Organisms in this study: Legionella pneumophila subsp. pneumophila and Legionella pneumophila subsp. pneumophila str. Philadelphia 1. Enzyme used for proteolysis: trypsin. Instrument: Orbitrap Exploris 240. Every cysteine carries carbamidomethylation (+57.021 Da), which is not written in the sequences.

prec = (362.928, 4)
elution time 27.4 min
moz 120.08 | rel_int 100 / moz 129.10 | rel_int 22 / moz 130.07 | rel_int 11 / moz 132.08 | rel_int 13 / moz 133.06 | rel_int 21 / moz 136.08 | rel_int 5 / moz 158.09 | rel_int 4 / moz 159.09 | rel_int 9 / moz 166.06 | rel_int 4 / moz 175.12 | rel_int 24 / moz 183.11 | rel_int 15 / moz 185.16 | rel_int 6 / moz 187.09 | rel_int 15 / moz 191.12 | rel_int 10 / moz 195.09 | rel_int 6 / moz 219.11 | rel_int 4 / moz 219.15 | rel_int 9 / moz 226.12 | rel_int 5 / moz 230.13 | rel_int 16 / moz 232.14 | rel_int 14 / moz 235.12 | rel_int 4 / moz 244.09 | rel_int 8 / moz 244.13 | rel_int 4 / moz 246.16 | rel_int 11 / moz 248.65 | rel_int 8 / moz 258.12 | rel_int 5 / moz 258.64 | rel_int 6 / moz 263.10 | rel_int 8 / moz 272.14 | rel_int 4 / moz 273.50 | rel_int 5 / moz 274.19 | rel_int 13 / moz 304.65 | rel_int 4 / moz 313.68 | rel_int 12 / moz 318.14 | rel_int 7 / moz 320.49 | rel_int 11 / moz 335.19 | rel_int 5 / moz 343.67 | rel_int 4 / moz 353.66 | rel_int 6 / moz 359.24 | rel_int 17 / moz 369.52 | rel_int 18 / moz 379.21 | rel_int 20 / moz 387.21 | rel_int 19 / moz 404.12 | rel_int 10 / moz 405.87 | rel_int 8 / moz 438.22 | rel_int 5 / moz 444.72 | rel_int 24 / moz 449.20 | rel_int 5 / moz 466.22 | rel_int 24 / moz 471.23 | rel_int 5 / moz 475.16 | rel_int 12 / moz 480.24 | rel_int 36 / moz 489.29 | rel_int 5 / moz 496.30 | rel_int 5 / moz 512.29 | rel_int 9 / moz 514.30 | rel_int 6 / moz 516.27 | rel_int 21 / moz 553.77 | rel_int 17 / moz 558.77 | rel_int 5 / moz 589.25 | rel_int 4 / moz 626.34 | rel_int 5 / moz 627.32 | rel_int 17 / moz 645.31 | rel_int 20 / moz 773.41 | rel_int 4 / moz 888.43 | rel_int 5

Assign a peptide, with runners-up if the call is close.
1. DQVFADKEHFGR, confident, 99%

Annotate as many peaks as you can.
imm(F)	120.08
y1-NH3	158.09
y1	175.12
internal-FA-CO	191.12
internal-FA	219.11
y2	232.14
b2	244.09
internal-DK	244.13
y4^2	258.64
y8^3	320.49
y9^3	369.52
y3	379.21
y6^2	387.21
y7^2	444.72
y8-H2O^2	471.23
y8^2	480.24
y4	516.27
y9^2	553.77
y5	645.31
y6	773.41
y7	888.43

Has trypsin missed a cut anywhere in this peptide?
Yes: after K7 (1 in all).

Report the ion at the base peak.
m/z 120.08, ion imm(F), the immonium ion of phenylalanine.

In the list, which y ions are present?
y1, y2, y3, y4, y5, y6, y7, y8 and y9.